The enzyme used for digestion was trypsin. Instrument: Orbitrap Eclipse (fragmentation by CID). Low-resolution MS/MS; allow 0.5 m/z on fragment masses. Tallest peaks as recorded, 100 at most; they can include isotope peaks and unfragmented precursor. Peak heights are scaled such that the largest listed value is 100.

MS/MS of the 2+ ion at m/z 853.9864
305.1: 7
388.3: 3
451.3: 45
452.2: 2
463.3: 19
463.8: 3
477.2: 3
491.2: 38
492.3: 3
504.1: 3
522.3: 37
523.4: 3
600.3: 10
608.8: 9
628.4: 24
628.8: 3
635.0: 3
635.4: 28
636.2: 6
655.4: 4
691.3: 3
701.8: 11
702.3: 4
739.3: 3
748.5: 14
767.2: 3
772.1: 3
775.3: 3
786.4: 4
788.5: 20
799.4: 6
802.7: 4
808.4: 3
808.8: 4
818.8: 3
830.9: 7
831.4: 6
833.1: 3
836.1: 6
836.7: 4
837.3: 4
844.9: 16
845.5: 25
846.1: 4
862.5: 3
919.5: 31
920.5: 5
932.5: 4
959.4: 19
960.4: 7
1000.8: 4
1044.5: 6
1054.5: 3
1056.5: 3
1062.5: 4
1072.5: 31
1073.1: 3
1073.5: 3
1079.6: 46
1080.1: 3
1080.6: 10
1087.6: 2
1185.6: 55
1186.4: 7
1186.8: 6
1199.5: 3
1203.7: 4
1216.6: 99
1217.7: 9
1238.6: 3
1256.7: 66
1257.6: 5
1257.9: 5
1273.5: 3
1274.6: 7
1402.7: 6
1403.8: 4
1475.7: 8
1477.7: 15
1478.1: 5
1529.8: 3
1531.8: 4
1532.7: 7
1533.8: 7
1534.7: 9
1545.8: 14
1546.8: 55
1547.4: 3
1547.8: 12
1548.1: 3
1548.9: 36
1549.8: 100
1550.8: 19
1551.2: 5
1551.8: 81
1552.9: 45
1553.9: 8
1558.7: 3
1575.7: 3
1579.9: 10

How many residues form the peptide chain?
Number of residues: 9.

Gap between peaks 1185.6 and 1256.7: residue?
The match is alanine (A): gap 71.1, residue mass 71.0.

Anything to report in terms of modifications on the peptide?
Yes: a TMTpro tag on the N-terminus, carbamidomethylation on C3 and a TMTpro tag on K9.

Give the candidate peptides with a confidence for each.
{"[TMTpro]-WHC[Carbamidomethyl]GNLLAK[TMTpro]": "high, 99%"}

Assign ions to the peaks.
m/z 451.3: y1
m/z 452.2: y1 iso1
m/z 463.3: a1
m/z 491.2: b1
m/z 492.3: b1 iso1
m/z 522.3: y2
m/z 523.4: y2 iso1
m/z 600.3: a2
m/z 608.8: y8++
m/z 628.4: b2
m/z 635.4: y3
m/z 636.2: y3 iso1
m/z 748.5: y4
m/z 788.5: b3
m/z 844.9: precursor-H2O++
m/z 862.5: y5
m/z 919.5: y6
m/z 920.5: y6 iso1
m/z 959.4: b5
m/z 960.4: b5 iso1
m/z 1044.5: a6
m/z 1054.5: b6-H2O
m/z 1072.5: b6
m/z 1079.6: y7
m/z 1185.6: b7
m/z 1216.6: y8
m/z 1217.7: y8 iso1
m/z 1238.6: b8-H2O
m/z 1256.7: b8
m/z 1257.6: b8 iso1

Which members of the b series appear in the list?
b1, b2, b3, b5, b6, b7 and b8.

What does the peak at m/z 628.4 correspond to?
The ion at m/z 628.4 is b2, corresponding to the first 2 residues (WH), charge 1+.

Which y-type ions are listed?
y1, y2, y3, y4, y5, y6, y7 and y8.